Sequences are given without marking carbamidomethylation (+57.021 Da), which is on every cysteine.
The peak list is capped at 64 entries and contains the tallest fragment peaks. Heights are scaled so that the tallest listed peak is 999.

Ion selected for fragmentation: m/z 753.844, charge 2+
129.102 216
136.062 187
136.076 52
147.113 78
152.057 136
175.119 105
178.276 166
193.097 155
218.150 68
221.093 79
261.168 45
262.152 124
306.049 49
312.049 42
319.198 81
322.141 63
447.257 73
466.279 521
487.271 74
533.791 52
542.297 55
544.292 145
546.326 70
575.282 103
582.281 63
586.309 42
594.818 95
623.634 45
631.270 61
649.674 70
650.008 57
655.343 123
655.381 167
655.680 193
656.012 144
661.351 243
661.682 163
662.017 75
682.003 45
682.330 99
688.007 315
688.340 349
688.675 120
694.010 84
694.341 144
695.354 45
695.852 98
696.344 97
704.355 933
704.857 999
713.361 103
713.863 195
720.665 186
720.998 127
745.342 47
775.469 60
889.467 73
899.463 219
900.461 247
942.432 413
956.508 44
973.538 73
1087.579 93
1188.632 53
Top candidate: GYTNS[+79.9663]ETKVQTAK [95%]
Mods: phosphorylation on S5
Elemental formula: C60H100N17O26P
Theoretical neutral mass: 1505.6763 Da
Backbone bonds with an ion: 8 of 12
Observed mass: 1505.673 Da
Stretches of unproven order: G1-Y2, N4-E6, T7-K8
Peaks accounted for:
129.102: y1-H2O
136.076: Y immonium
147.113: y1
193.097: a2
218.150: y2
221.093: b2
319.198: y3
322.141: b3
447.257: y4
487.271: y9-H3PO4++
544.292: y10-H3PO4++
546.326: y5
594.818: y11-H3PO4++
704.857: precursor-H3PO4++
775.469: y7
973.538: y9-H3PO4
1087.579: y10-H3PO4
1188.632: y11-H3PO4

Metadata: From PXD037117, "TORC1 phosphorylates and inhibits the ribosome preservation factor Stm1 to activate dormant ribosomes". Species in the dataset: Saccharomyces cerevisiae and Homo sapiens. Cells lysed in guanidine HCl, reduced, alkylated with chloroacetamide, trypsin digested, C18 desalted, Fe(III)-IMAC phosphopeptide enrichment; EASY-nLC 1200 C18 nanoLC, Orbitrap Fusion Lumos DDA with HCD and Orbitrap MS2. Acquisition instrument: Orbitrap Fusion Lumos.